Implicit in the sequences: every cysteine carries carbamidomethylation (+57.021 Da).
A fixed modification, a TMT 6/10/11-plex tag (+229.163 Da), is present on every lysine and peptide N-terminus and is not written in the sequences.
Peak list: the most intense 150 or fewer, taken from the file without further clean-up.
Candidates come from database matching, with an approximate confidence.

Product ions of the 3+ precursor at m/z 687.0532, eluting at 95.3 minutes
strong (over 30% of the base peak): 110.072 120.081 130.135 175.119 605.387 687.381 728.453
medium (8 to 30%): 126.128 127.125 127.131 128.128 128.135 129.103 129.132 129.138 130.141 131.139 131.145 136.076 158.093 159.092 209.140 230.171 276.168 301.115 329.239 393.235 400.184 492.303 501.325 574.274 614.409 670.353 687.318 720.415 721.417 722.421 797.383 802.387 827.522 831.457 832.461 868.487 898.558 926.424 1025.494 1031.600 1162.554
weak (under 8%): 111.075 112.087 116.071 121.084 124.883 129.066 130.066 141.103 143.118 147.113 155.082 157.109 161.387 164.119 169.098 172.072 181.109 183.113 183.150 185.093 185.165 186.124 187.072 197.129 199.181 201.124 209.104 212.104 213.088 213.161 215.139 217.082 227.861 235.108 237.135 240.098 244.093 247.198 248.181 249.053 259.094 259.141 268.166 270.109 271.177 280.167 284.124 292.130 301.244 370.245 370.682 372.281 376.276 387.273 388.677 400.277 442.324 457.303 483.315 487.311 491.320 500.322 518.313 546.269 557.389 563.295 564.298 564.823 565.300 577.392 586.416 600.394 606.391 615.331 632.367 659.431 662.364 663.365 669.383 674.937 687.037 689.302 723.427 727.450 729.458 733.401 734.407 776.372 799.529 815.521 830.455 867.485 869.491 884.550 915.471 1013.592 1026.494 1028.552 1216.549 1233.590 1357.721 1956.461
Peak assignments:
| m/z | ion |
|---|---|
| 175.119 | y1 +R |
| 574.274 | y4 +FHD |
| 689.302 | y5 +D |
| 802.387 | y6 +L |
| 915.471 | y7 +I |
| 1028.552 | y8 +I |
| 1357.721 | y11 +LSE |
| 393.235 | b1 +Y |
| 492.303 | b2 +V |
| 605.387 | b3 +L |
| 815.521 | b5 +PL |
| 1031.600 | b7 +SE |
| 157.109 | y1-H2O |
| 158.093 | y1-NH3 |
| 670.353 | y11-H2O²⁺ |
| 884.550 | b6-H2O |
| 1013.592 | b7-H2O |
| 577.392 | a3 |
| 110.072 | immonium H |
| 112.087 | immonium R-NH3 |
| 120.081 | immonium F |
| 136.076 | immonium Y |
| 230.171 | cleaved tag |
| 126.128 | reporter ion |
| 127.125 | reporter ion |
| 127.131 | reporter ion |
| 128.128 | reporter ion |
| 128.135 | reporter ion |
| 129.132 | reporter ion |
| 129.138 | reporter ion |
| 130.135 | reporter ion |
| 130.141 | reporter ion |
| 131.139 | reporter ion |
| 131.145 | reporter ion |
| 111.075 | immonium H iso1 |
| 121.084 | immonium F iso1 |
| 606.391 | b3 iso1 |
Best candidate: YVLPLSEIILDFHDR
Conf.: 0.99
Runners-up: none close
Modifications: only the fixed ones; Molecular formula: C94[13C]4H152N21[15N]O26; Error: +1.2 ppm; Bond coverage: 11 of 14; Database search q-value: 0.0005; Precursor neutral mass: 2058.138 Da; Order not fixed by the main ion series: S6-E7, F12-D14

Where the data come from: Species sampled: Drosophila melanogaster. Experimental condition: extract: iPOND streptavidin pull-down of EdU-labelled nascent chromatin; multiplexed conditions: EdU pulse and thymidine chase replicates. The enzyme used for digestion was trypsin. Ion dissociation was performed by HCD.